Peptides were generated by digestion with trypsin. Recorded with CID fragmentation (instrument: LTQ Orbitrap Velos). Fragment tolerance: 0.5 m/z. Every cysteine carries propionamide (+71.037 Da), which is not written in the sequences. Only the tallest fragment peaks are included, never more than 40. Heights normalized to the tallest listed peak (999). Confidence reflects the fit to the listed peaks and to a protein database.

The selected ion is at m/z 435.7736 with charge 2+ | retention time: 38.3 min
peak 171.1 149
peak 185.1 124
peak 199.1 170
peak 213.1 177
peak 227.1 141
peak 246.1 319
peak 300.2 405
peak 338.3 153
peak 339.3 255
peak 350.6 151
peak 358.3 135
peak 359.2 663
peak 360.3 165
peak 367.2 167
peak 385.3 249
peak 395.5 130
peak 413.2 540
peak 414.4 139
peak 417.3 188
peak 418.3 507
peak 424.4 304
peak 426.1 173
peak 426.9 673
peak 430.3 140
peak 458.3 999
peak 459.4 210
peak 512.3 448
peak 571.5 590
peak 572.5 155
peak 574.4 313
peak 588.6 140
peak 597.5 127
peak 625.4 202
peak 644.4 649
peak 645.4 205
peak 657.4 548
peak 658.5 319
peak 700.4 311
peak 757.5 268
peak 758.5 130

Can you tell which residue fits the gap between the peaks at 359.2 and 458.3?
The step is 99.1; valine (V) has residue mass 99.1 and matches it.

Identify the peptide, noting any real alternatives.
LGEIVLAR
ID confidence: almost certain
Also possible: none in contention

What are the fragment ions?
246.1 y2; 359.2 y3; 458.3 y4; 571.5 y5; 700.4 y6; 757.5 y7; 171.1 b2; 300.2 b3; 413.2 b4; 512.3 b5; 625.4 b6; 385.3 a4; 426.9 p-H2O++; 360.3 y3 13C; 414.4 b4 13C; 459.4 y4 13C; 572.5 y5 13C; 758.5 y7 13C

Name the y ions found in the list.
y2, y3, y4, y5, y6 and y7.

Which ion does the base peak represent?
That's y4 at m/z 458.3, in other words the last 4 residues (VLAR), charge 1+.

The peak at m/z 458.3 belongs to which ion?
Identity of m/z 458.3: y4 - the last 4 residues (VLAR), charge 1+.

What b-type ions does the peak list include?
b2, b3, b4, b5 and b6.